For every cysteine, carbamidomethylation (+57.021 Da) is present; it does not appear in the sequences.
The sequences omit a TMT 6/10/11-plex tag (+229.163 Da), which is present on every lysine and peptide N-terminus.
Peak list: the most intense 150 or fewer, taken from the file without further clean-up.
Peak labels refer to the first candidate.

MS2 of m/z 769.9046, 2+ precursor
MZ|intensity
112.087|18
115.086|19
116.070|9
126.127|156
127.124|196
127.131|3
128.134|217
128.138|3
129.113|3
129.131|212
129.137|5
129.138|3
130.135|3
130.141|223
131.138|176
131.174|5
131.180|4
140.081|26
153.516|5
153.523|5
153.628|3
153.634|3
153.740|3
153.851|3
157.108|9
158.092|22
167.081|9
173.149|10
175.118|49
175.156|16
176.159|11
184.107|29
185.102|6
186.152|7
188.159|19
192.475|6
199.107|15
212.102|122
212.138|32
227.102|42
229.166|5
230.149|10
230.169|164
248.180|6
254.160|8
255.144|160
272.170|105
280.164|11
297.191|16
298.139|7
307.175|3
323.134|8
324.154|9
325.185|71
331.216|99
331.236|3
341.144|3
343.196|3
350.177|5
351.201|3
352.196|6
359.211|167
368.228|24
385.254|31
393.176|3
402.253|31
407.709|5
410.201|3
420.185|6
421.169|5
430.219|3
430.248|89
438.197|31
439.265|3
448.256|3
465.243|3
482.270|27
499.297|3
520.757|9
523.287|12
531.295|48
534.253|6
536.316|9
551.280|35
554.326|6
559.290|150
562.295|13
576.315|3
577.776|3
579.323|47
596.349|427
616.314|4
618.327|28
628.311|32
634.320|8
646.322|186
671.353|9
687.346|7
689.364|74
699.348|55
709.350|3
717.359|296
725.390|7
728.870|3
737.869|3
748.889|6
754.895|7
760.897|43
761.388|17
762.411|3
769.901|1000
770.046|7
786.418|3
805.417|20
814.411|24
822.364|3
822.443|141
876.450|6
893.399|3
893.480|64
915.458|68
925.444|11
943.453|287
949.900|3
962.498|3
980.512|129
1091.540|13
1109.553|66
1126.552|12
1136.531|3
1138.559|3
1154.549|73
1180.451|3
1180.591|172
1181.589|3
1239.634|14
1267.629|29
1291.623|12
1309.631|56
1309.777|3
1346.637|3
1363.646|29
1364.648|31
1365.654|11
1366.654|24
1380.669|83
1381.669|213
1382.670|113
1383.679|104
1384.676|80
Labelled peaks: 175.118 [y1]; 272.170 [y2]; 385.254 [y3]; 499.297 [y4]; 596.349 [y5]; 725.390 [y6]; 822.443 [y7]; 893.480 [y8]; 980.512 [y9]; 1109.553 [y10]; 1180.591 [y11]; 359.211 [b1]; 430.248 [b2]; 559.290 [b3]; 646.322 [b4]; 717.359 [b5]; 814.411 [b6]; 943.453 [b7]; 1154.549 [b9]; 1267.629 [b10]; 157.108 [y1-H2O]; 158.092 [y1-NH3]; 254.160 [y2-H2O]; 255.144 [y2-NH3]; 368.228 [y3-NH3]; 482.270 [y4-NH3]; 579.323 [y5-NH3]; 805.417 [y7-NH3]; 876.450 [y8-NH3]; 962.498 [y9-H2O]; 1091.540 [y10-H2O]; 628.311 [b4-H2O]; 699.348 [b5-H2O]; 925.444 [b7-H2O]; 1136.531 [b9-H2O]; 331.216 [a1]; 402.253 [a2]; 531.295 [a3]; 618.327 [a4]; 689.364 [a5]; 786.418 [a6]; 915.458 [a7]; 1126.552 [a9]; 1239.634 [a10]; 760.897 [parent-H2O(2+)]; 761.388 [parent-NH3(2+)]; 769.901 [parent(2+)]; 184.107 [internal PN-CO]; 199.107 [internal PE-CO]; 212.102 [internal PN]; 227.102 [internal PE]; 298.139 [internal APE]; 323.134 [internal EPN-H2O]; 324.154 [internal PEP]; 325.185 [internal PNL]; 341.144 [internal EPN]; 438.197 [internal PEPN]; 551.280 [internal PEPNL]; 112.087 [R-NH3 immonium]; 129.113 [R immonium]; 230.169 [whole tag]; 126.127 [tag reporter]; 127.124 [tag reporter]; 127.131 [tag reporter]; 128.134 [tag reporter]; 128.138 [tag reporter]; 129.131 [tag reporter]; 129.137 [tag reporter]; 129.138 [tag reporter]; 130.135 [tag reporter]; 130.141 [tag reporter]; 131.138 [tag reporter]; 1181.589 [y11 isotope]
Likeliest peptide: EAESAPEPNLPR [confident, 99%]
Modifications: only the fixed ones
Elemental formula: C63[13C]4H108N17[15N]O23
Matched intensity: 84%
Bond coverage: 11 of 11
Source protein: Uncharacterized protein (CHLRE_12g511750v5, A8IKV8)
Species: Chlamydomonas reinhardtii
Precursor neutral mass: 1537.795 Da
Stretches of unproven order: none

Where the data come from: The sample was sourced from Chlamydomonas reinhardtii. The peptides come from proteins digested with trypsin. Method used for fragmentation: HCD.